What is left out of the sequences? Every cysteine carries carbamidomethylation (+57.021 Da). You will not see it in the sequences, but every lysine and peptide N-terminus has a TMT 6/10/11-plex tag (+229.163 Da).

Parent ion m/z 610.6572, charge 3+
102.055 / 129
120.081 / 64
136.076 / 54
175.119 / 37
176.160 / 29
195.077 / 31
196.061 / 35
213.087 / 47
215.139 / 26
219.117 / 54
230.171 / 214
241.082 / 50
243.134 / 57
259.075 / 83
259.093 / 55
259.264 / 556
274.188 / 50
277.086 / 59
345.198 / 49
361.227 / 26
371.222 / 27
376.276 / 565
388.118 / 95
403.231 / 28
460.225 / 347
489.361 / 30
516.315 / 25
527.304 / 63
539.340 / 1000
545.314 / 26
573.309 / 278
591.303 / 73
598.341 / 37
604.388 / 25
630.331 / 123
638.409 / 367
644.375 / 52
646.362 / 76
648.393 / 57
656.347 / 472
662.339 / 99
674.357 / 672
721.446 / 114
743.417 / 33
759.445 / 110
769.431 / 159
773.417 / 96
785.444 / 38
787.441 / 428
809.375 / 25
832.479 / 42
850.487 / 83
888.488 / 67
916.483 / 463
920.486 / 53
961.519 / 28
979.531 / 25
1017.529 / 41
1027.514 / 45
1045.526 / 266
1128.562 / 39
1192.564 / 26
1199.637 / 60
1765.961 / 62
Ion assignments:
376.276: y1 +K
539.340: y2 +Y
638.409: y3 +V
785.444: y4 +M(+15.99)
345.198: b1 +D
460.225: b2 +D
573.309: b3 +L
674.357: b4 +T
787.441: b5 +L
916.483: b6 +E
1045.526: b7 +E
1192.564: b8 +M(+15.99)
721.446: y4-CH4SO
850.487: y5-CH4SO
979.531: y6-CH4SO
656.347: b4-H2O
769.431: b5-H2O
1027.514: b7-H2O
1128.562: b8-CH4SO
545.314: a3
646.362: a4
759.445: a5
888.488: a6
1017.529: a7
215.139: LT internal
241.082: EE-H2O internal
243.134: LE internal
259.075: EM(+15.99)-H2O internal
259.093: EE internal
277.086: EM(+15.99) internal
102.055: imm E
136.076: imm Y
230.171: tag ion
Proposed peptide: DDLTLEEM(+15.99)VYK
Reliability: almost certain
PTMs: oxidation on M8
Formula: C75[13C]8H134N14[15N]2O27S
Calculated mass: 1828.9534 Da
Bonds covered: 10 of 10
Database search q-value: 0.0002
Source protein: Protein IolH (iolH, P42418)
Measured neutral mass: 1828.950 Da
Residues whose order the peaks leave open: none

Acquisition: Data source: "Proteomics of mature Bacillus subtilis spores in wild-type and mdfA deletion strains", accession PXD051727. Species: Bacillus subtilis PY79. The digest was prepared with trypsin. The experiment used Orbitrap Fusion as its mass spectrometer.